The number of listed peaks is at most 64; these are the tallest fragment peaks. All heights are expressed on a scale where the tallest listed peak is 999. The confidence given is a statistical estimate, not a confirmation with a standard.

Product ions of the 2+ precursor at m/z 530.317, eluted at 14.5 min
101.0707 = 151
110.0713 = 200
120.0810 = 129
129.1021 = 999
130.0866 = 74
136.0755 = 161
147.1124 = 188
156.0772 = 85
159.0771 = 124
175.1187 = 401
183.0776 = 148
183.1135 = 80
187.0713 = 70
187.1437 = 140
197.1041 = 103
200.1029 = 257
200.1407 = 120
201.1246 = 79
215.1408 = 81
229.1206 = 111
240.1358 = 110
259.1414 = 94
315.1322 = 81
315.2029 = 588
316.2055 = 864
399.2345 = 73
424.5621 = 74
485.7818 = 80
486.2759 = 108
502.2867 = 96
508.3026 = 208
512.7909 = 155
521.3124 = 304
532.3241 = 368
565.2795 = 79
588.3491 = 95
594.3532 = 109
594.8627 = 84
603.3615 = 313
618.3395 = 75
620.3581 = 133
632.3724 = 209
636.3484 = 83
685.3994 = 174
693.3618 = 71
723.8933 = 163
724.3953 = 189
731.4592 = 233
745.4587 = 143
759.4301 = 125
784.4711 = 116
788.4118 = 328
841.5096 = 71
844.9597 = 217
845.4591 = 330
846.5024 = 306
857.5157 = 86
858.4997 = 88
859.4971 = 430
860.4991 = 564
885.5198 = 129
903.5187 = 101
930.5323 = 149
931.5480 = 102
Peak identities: 175.12 y1 +R, 632.37 y6, 745.46 y7 +I, 846.50 y8 +T, 685.40 b7, 784.47 b8 +V, 885.52 b9 +T, 259.14 y2-NH3, 197.10 b2-NH3, 857.52 a9, 521.31 precursor-H2O++
Candidate peptides:
#1 GRTIGSIVTR (prob. 0.99)
Mods: none | Molecular formula: C44H82N16O14 | Theoretical neutral mass: 1058.6196 Da | Cleavages seen: 6 of 9 | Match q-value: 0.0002 | Protein's organism: Akkermansia muciniphila | Neutral mass: 1058.619 Da | Stretches of unproven order: G1-R2, G5-I7
Likely also present: AQEKAPLFR (2+), giving 200.10 b2, 532.32 y4, 603.36 y5, 731.46 y6, 860.50 y7

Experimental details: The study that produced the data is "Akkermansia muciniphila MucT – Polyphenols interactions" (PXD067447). Sample organism: Akkermansia muciniphila ATCC BAA-835. Digestion of the proteins employed trypsin. Tandem mass spectra were obtained on Orbitrap Exploris 480 by means of HCD fragmentation.